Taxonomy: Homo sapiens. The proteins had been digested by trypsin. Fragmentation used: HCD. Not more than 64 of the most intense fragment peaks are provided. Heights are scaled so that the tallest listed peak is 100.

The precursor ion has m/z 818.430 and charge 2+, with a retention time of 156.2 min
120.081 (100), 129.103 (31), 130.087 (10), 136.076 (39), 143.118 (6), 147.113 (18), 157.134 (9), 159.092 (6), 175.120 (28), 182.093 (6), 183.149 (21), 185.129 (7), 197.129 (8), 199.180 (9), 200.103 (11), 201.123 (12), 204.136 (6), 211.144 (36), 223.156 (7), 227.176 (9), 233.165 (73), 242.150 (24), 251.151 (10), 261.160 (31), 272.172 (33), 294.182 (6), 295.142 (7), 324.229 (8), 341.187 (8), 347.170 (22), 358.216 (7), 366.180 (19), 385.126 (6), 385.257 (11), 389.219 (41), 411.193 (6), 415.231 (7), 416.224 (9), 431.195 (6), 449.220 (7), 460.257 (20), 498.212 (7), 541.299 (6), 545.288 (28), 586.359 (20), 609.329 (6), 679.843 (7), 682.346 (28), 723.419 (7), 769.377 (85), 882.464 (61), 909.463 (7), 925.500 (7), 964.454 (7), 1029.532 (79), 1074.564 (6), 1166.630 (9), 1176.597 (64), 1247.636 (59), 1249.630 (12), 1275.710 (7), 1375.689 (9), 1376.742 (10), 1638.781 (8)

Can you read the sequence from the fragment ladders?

A neutral mass of 1634.845 Da follows from the precursor at m/z 818.430 with charge 2+.

We read the y series from the C-terminus, starting from water plus a proton (19.018):
y1 175.120: +156.102 = R
y2 272.172: +97.052 = P
y3 385.257: +113.085 = L/I
y4 545.288: +160.031 = C(+57.02)
y5 682.346: +137.058 = H
y6 769.377: +87.031 = S
y7 882.464: +113.087 = L/I
y8 1029.532: +147.068 = F
y9 1176.597: +147.065 = F
y10 1247.636: +71.039 = A
y11 1375.689: +128.053 = Q
Last y ion to MH+: 260.16 = a gap, perhaps F + L/I

The b series is read from the N-terminus and starts from a proton (1.007):
b2 261.160: +260.153 = a gap, perhaps F + L/I
b3 389.219: +128.059 = Q
b4 460.257: +71.038 = A

Combined: <260.153>QAFFLSHC(+57.02)LPR. These steps give only the mass of each gap. Any L could be I.

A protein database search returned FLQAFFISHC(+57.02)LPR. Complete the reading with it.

The gap of 260.153 is FL, calculated 260.152.
Total: 1634.839 Da calculated, 1634.845 Da from the precursor.

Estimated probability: 99%
Assigned peaks: 120.081 (F immonium) | 175.120 (y(1)) | 183.149 (int LP-CO) | 200.103 (int QA) | 201.123 (int IS) | 211.144 (int LP) | 233.165 (a(2)) | 242.150 (int LQ) | 261.160 (b(2)) | 272.172 (y(2)) | 347.170 (int QAF) | 366.180 (int AFF) | 385.126 (int SHC(+57.02)) | 385.257 (y(3)) | 389.219 (b(3)) | 460.257 (b(4)) | 498.212 (int ISHC(+57.02)) | 545.288 (y(4)) | 679.843 (y(11)-NH3++) | 682.346 (y(5)) | 769.377 (y(6)) | 882.464 (y(7)) | 1029.532 (y(8)) | 1176.597 (y(9)) | 1247.636 (y(10)) | 1375.689 (y(11))